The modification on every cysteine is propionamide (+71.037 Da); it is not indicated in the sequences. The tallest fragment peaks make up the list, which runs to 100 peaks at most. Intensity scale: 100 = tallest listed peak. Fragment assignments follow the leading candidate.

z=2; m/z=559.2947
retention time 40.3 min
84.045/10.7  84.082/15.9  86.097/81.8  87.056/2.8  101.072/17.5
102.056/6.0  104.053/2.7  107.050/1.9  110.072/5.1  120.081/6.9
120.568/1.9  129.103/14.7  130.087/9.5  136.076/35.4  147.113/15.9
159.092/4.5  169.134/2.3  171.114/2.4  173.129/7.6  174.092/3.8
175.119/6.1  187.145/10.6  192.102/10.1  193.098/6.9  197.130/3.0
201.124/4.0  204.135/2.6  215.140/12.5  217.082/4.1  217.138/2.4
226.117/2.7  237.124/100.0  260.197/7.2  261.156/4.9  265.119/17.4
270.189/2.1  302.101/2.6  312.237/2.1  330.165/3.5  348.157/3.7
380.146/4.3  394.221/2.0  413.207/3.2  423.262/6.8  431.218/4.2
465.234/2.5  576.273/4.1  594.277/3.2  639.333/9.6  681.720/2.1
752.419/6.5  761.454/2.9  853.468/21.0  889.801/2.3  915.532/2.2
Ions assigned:
  147.113 y1+ +K
  260.197 y2+ +L
  423.262 y3+ +Y
  639.333 y5+ +TD
  752.419 y6+ +L
  853.468 y7+ +T
  265.119 b2+ +TY
  129.103 y1-H2O+
  130.087 y1-NH3+
  348.157 b3-H2O+
  237.124 a2+
  187.145 internal TL-CO
  197.130 internal TL-H2O
  215.140 internal TL
  217.082 internal TD
  330.165 internal LTD
  380.146 internal TDY
  84.082 imm. K-NH3
  86.097 imm. L/I
  136.076 imm. Y
Candidate sequences:
1) TYTLTDYLK - 99%
Modified residues: none
Molecular formula: C52H80N10O17
Monoisotopic mass: 1116.5703 Da
Explained intensity: 72%
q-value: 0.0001
Species: Homo sapiens
Measured neutral mass: 1116.575 Da

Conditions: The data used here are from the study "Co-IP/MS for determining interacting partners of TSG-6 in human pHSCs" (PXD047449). The analysed material came from Homo sapiens. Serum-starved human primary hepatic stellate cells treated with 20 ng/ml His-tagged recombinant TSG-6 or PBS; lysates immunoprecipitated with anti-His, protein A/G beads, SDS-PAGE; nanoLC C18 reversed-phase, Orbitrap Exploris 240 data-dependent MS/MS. Enzyme used for proteolysis: trypsin. The fragments were produced by HCD.